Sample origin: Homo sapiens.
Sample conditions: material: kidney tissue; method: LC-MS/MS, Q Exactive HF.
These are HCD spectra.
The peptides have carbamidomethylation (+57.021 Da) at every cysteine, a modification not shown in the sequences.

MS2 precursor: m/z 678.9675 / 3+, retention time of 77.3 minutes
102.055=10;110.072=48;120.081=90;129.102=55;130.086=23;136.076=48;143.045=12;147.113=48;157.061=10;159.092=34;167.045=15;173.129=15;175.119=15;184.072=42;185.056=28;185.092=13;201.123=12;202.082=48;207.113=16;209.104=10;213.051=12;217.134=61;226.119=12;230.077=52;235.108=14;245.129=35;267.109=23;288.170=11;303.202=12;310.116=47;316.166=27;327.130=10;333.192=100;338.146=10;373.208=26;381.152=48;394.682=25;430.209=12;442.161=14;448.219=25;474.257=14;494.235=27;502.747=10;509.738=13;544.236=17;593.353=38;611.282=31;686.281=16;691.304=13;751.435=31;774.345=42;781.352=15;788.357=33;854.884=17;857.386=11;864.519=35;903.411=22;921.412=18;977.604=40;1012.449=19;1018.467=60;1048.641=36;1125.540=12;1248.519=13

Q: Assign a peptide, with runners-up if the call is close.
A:
1) NDPFANKDDPFYYDWK: 99%

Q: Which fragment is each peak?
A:
m/z 147.113: y1+ +K
m/z 333.192: y2+ +W
m/z 448.219: y3+ +D
m/z 611.282: y4+ +Y
m/z 774.345: y5+ +Y
m/z 921.412: y6+ +F
m/z 1018.467: y7+ +P
m/z 509.738: y7++
m/z 1248.519: y9+ +DD
m/z 781.352: y12++ +ANK
m/z 854.884: y13++ +F
m/z 903.411: y14++ +P
m/z 230.077: b2+ +ND
m/z 327.130: b3+ +P
m/z 129.102: y1-H2O+
m/z 130.086: y1-NH3+
m/z 316.166: y2-NH3+
m/z 430.209: y3-H2O+
m/z 213.051: b2-NH3+
m/z 202.082: a2+
m/z 217.134: PF-CO internal
m/z 245.129: PF internal
m/z 442.161: YYD internal
m/z 686.281: PFYYD internal
m/z 120.081: F immonium
m/z 136.076: Y immonium
m/z 159.092: W immonium